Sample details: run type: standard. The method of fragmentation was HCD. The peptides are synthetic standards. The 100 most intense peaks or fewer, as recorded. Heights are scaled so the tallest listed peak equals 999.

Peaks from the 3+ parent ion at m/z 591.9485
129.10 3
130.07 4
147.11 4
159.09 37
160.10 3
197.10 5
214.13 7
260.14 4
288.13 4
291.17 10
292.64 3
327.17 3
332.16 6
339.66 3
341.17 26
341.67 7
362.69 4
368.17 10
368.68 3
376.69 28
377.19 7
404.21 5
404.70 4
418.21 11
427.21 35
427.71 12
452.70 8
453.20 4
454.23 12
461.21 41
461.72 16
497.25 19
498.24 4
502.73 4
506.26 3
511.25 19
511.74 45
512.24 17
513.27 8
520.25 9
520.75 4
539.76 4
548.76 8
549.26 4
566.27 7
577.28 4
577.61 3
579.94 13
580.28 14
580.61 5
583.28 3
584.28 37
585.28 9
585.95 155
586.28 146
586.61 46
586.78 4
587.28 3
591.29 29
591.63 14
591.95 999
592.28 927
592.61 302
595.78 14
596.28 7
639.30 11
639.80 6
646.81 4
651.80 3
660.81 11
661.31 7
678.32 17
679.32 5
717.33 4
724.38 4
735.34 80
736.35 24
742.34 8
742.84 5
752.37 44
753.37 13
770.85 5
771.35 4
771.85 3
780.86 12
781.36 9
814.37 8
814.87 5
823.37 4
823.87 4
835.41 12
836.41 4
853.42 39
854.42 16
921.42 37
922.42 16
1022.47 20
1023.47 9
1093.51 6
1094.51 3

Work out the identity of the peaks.
147.11 -> y1 +K, 291.17 -> y3 +GS, 454.23 -> y4 +Y, 678.32 -> y6 +SH, 339.66 -> y6²⁺, 735.34 -> y7 +G, 368.17 -> y7²⁺, 921.42 -> y8 +W, 461.21 -> y8²⁺, 1022.47 -> y9 +T, 511.74 -> y9²⁺, 1093.51 -> y10 +A, 595.78 -> y11²⁺ +P, 639.30 -> y12²⁺ +S, 780.86 -> y15²⁺ +PAD, 214.13 -> b2 +GR, 497.25 -> b5 +PAD, 584.28 -> b6 +S, 292.64 -> b6²⁺, 341.17 -> b7²⁺ +P, 752.37 -> b8 +A, 376.69 -> b8²⁺, 853.42 -> b9 +T, 427.21 -> b9²⁺, 520.25 -> b10²⁺ +W, 548.76 -> b11²⁺ +G, 660.81 -> b13²⁺ +SH, 742.34 -> b14²⁺ +Y, 770.85 -> b15²⁺ +G, 814.37 -> b16²⁺ +S, 129.10 -> y1-H2O, 717.33 -> y7-H2O, 452.70 -> y8-NH3²⁺, 502.73 -> y9-H2O²⁺, 197.10 -> b2-NH3, 566.27 -> b6-H2O, 332.16 -> b7-H2O²⁺, 835.41 -> b9-H2O, 418.21 -> b9-H2O²⁺, 511.25 -> b10-H2O²⁺, 539.76 -> b11-H2O²⁺, 583.28 -> b12-H2O²⁺, 651.80 -> b13-H2O²⁺, 724.38 -> a8, 585.95 -> precursor-H2O³⁺, 591.95 -> precursor³⁺, 260.14 -> int. TW-CO, 288.13 -> int. TW, 159.09 -> W immonium, 160.10 -> W immonium+i, 341.67 -> b7²⁺+i, 368.68 -> y7²⁺+i, 377.19 -> b8²⁺+i, 427.71 -> b9²⁺+i, 453.20 -> y8-NH3²⁺+i, 461.72 -> y8²⁺+i, 512.24 -> y9²⁺+i, 520.75 -> b10²⁺+i, 549.26 -> b11²⁺+i, 585.28 -> b6+i, 586.28 -> precursor-H2O³⁺+i, 586.61 -> precursor-H2O³⁺+2i, 592.28 -> precursor³⁺+i, 592.61 -> precursor³⁺+2i, 596.28 -> y11²⁺+i, 639.80 -> y12²⁺+i, 661.31 -> b13²⁺+i, 679.32 -> y6+i, 736.35 -> y7+i, 742.84 -> b14²⁺+i, 753.37 -> b8+i, 771.35 -> b15²⁺+i, 771.85 -> b15²⁺+2i, 781.36 -> y15²⁺+i, 814.87 -> b16²⁺+i, 836.41 -> b9-H2O+i, 854.42 -> b9+i, 922.42 -> y8+i, 1023.47 -> y9+i, 1094.51 -> y10+i

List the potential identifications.
GRPADSPATWGSHYGSK
Estimated probability: 99%

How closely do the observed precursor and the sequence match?
Compared with the calculated m/z (591.9483), the error amounts to +0.4 ppm.